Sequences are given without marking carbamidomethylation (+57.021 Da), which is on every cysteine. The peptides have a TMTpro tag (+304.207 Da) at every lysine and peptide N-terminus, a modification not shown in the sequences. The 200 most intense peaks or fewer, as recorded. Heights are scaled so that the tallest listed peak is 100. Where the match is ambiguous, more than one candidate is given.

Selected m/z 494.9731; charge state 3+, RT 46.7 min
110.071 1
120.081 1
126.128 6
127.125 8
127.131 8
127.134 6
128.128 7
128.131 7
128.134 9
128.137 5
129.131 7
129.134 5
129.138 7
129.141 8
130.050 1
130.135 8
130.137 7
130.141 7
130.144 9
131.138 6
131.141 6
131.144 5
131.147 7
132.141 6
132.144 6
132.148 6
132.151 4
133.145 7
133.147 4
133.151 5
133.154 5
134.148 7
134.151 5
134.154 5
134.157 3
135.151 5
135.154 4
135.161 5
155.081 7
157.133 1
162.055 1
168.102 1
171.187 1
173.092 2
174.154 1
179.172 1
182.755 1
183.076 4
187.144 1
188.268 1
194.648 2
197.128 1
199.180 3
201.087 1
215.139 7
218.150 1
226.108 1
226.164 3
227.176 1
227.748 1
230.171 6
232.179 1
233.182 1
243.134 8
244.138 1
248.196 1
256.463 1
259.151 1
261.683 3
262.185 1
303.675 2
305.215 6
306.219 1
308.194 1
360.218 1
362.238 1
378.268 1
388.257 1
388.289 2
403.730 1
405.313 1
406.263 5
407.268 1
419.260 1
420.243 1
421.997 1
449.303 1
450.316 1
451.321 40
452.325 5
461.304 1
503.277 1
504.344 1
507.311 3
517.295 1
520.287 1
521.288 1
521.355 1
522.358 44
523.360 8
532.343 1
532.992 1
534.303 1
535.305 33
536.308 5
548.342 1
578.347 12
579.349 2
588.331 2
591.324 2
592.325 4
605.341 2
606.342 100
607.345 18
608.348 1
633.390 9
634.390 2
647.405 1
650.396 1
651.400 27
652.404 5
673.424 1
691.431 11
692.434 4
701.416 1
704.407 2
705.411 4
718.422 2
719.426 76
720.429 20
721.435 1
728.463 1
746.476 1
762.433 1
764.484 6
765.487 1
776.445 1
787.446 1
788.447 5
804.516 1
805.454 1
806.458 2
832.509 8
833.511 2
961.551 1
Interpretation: TEALLEAK
Confidence in the match: 99%
Other contenders: none found
Modified residues: only the fixed ones; Monoisotopic mass: 1481.8950 Da; Mass error: +1.6 ppm; Bonds covered: 7 of 7; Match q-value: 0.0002; Organism: Homo sapiens; Measured neutral mass: 1481.897 Da; Residues whose order the peaks leave open: none
Annotation:
- 126.128: reporter
- 127.125: reporter
- 127.131: reporter
- 127.134: reporter
- 128.128: reporter
- 128.131: reporter
- 128.134: reporter
- 128.137: reporter
- 129.131: reporter
- 129.134: reporter
- 129.138: reporter
- 129.141: reporter
- 130.135: reporter
- 130.137: reporter
- 130.141: reporter
- 130.144: reporter
- 131.138: reporter
- 131.141: reporter
- 131.144: reporter
- 131.147: reporter
- 132.141: reporter
- 132.144: reporter
- 132.148: reporter
- 132.151: reporter
- 133.145: reporter
- 133.147: reporter
- 133.151: reporter
- 133.154: reporter
- 134.148: reporter
- 134.151: reporter
- 134.154: reporter
- 134.157: reporter
- 135.151: reporter
- 135.154: reporter
- 135.161: reporter
- 173.092: internal EA-CO
- 183.076: internal EA-H2O
- 199.180: internal LL-CO
- 201.087: internal EA
- 215.139: internal LE-CO
- 226.164: y1++
- 227.176: internal LL
- 243.134: internal LE
- 244.138: internal LE M+1
- 261.683: y2++
- 262.185: y2++ M+1
- 305.215: whole tag
- 306.219: whole tag M+1
- 378.268: a1+
- 406.263: b1+
- 407.268: b1+ M+1
- 451.321: y1+
- 452.325: y1+ M+1
- 504.344: y2-H2O+
- 507.311: a2+
- 517.295: b2-H2O+
- 522.358: y2+
- 523.360: y2+ M+1
- 535.305: b2+
- 536.308: b2+ M+1
- 578.347: a3+
- 579.349: a3+ M+1
- 588.331: b3-H2O+
- 606.342: b3+
- 607.345: b3+ M+1
- 608.348: b3+ M+2
- 633.390: y3-H2O+
- 634.390: y3-H2O+ M+1
- 651.400: y3+
- 652.404: y3+ M+1
- 691.431: a4+
- 692.434: a4+ M+1
- 701.416: b4-H2O+
- 719.426: b4+
- 720.429: b4+ M+1
- 721.435: b4+ M+2
- 746.476: y4-H2O+
- 764.484: y4+
- 765.487: y4+ M+1
- 804.516: a5+
- 832.509: b5+
- 833.511: b5+ M+1
- 961.551: b6+

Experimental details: The specimen is from Homo sapiens. Sample details: material: cells. Protein cleavage by trypsin. Fragmentation by HCD.